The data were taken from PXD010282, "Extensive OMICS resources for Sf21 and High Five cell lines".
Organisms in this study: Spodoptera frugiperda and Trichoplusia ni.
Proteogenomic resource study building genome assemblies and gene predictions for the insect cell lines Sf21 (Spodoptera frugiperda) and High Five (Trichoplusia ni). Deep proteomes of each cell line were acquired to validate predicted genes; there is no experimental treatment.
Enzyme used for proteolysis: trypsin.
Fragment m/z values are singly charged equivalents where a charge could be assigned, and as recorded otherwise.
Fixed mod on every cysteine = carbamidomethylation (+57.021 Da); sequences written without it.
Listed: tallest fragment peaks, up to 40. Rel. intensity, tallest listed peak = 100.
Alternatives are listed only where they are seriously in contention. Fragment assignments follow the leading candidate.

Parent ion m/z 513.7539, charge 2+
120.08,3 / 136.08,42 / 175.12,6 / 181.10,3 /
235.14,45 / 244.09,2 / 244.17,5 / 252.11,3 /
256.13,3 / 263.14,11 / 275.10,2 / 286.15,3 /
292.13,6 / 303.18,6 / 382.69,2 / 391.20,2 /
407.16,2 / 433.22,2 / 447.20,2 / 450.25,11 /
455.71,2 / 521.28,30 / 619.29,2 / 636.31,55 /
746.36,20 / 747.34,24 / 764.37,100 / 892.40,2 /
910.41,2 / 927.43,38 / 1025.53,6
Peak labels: 175.12 -> y1 +R | 303.18 -> y2 +Q | 450.25 -> y3 +F | 521.28 -> y4 +A | 636.31 -> y5 +D | 764.37 -> y6 +Q | 382.69 -> y6(2+) | 927.43 -> y7 +Y | 263.14 -> b2 +VY | 391.20 -> b3 +Q | 286.15 -> y2-NH3 | 433.22 -> y3-NH3 | 619.29 -> y5-NH3 | 746.36 -> y6-H2O | 747.34 -> y6-NH3 | 910.41 -> y7-NH3 | 455.71 -> y7-NH3(2+) | 235.14 -> a2 | 244.09 -> int QD | 292.13 -> int YQ | 407.16 -> int YQD | 120.08 -> immonium F | 136.08 -> immonium Y
Suggested sequence: VYQDAFQR
Assignment confidence: confident
Lower-ranked matches: -
Precursor error: +0.2 ppm
Intensity explained: 95%
Bond coverage: 7 of 7
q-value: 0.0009
Protein's organism: Trichoplusia ni